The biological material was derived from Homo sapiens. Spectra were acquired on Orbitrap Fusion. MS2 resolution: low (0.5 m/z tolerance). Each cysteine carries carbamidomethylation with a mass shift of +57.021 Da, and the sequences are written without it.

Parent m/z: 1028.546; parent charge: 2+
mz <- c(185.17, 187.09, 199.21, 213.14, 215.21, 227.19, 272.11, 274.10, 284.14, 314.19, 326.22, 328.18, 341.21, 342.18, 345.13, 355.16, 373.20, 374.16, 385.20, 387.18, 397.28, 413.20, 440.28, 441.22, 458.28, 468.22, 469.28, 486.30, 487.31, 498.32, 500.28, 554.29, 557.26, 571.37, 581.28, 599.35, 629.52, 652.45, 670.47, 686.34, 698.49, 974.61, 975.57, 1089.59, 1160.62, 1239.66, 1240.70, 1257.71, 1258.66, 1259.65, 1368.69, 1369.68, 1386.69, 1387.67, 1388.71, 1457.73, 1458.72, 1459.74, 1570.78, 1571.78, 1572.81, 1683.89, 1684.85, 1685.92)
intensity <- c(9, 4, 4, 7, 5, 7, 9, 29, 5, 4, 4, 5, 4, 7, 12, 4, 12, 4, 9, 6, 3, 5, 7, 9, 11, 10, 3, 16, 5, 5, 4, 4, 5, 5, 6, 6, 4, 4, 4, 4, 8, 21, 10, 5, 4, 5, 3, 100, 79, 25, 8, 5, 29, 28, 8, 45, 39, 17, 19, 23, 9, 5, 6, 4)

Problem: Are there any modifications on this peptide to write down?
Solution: Yes, the peptide carries a heavy SILAC label on R19.

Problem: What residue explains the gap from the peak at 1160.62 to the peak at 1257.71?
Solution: A gap of 97.09 fits proline (P), residue mass 97.05.

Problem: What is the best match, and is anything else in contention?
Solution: TGDVLLAEPADFESLLLSR(+10)
Confidence in the match: firm

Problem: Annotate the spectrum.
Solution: 185.17 y1 | 272.11 y2 | 274.10 b3 | 345.13 a4 | 355.16 b4-H2O | 373.20 b4 | 374.16 b4 M+1 | 385.20 y3 | 458.28 a5 | 468.22 b5-H2O | 486.30 b5 | 487.31 b5 M+1 | 498.32 y4 | 571.37 a6 | 599.35 b6 | 629.52 y11^2 | 652.45 b7-H2O | 670.47 b7 | 698.49 y6 | 974.61 y8 | 975.57 y8 M+1 | 1089.59 y9 | 1160.62 y10 | 1239.66 y11-H2O | 1257.71 y11 | 1258.66 y11 M+1 | 1368.69 y12-H2O | 1386.69 y12 | 1387.67 y12 M+1 | 1457.73 y13 | 1458.72 y13 M+1 | 1570.78 y14 | 1571.78 y14 M+1 | 1683.89 y15 | 1684.85 y15 M+1

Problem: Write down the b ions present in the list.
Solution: b3, b4, b5, b6 and b7.

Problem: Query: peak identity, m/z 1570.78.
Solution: That peak, m/z 1570.78, is y14: the last 14 residues (LAEPADFESLLLSR), charge 1+.